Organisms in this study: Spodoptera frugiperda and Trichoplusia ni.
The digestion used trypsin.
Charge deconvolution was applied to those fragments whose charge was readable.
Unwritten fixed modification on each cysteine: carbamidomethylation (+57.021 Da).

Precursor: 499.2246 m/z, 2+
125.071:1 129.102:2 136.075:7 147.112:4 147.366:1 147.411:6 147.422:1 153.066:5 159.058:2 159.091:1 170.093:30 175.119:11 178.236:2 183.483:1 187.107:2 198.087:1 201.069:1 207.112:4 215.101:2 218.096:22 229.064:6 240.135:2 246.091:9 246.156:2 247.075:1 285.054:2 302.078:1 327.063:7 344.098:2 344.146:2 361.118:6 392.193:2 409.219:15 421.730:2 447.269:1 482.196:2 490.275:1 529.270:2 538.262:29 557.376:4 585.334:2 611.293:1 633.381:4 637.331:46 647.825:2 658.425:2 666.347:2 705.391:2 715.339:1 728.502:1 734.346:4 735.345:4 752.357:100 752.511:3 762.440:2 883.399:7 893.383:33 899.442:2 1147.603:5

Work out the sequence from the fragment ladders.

In neutral form, the 2+ precursor at m/z 499.2246 has a mass of 996.435 Da.

y ladder, read from the C-terminal end, beginning with water plus a proton (19.018):
y1 175.119: +156.101 = R
y2 246.156: +71.037 = A
y3 409.219: +163.063 = Y
y4 538.262: +129.043 = E
y5 637.331: +99.069 = V
y6 752.357: +115.026 = D
y7 883.399: +131.042 = M
Mass difference, last y ion to MH+: 114.04 = N

Reading the b ions from the N-terminus, with a proton (1.007) as the start:
b2 246.091: +245.084 = possibly M + N (order not shown)
b3 361.118: +115.027 = D

Matched peptide: NMDVEYAR. Calculated mass: 996.433 Da.

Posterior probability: 99%
Assignments:
* 175.12 = y1
* 246.16 = y2
* 409.22 = y3
* 538.26 = y4
* 637.33 = y5
* 752.36 = y6
* 883.40 = y7
* 246.09 = b2
* 361.12 = b3
* 392.19 = y3-17
* 734.35 = y6-18
* 229.06 = b2-17
* 218.10 = a2
* 187.11 = internal-DV-28
* 215.10 = internal-DV
* 247.08 = internal-MD
* 344.15 = internal-DVE
* 136.08 = imm Y